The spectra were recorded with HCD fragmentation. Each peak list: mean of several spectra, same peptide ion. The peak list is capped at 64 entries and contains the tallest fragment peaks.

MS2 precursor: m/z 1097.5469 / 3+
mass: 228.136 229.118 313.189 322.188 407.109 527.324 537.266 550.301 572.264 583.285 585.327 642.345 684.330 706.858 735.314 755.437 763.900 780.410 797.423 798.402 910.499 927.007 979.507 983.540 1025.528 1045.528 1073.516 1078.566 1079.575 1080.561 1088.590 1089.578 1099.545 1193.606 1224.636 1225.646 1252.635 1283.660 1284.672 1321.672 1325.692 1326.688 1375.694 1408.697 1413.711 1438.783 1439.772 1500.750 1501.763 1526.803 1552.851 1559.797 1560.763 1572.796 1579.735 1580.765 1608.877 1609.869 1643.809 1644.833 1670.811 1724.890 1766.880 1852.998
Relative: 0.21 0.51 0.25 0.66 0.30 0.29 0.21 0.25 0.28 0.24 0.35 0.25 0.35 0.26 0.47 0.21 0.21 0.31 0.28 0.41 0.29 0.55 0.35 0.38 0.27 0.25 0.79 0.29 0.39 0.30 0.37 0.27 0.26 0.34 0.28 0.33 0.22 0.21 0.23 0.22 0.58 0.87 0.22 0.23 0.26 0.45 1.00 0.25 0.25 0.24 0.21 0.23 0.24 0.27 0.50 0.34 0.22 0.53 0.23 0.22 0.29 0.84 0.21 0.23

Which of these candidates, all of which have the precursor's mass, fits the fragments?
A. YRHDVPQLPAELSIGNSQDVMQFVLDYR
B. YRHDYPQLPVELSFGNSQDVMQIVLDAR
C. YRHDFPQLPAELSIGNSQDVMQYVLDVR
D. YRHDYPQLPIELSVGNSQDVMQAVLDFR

Option D. The matched b and y ions number 4 for A, 5 for B, 4 for C and 16 for D.

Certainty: very high
Peak identities: 1073.52 = b8; 322.19 = y2; 229.12 = b3++; 1579.74 = y14; 735.31 = b5; 798.40 = b13-NH3++; 979.51 = y8; 1193.61 = y10; 1078.57 = y9; 572.26 = b4; 706.86 = b11++; 642.35 = b10++; 1045.53 = a8; 550.30 = y4; 1284.67 = b10 isotope; 1408.70 = y12; 1321.67 = y11; 537.27 = b8++; 1283.66 = b10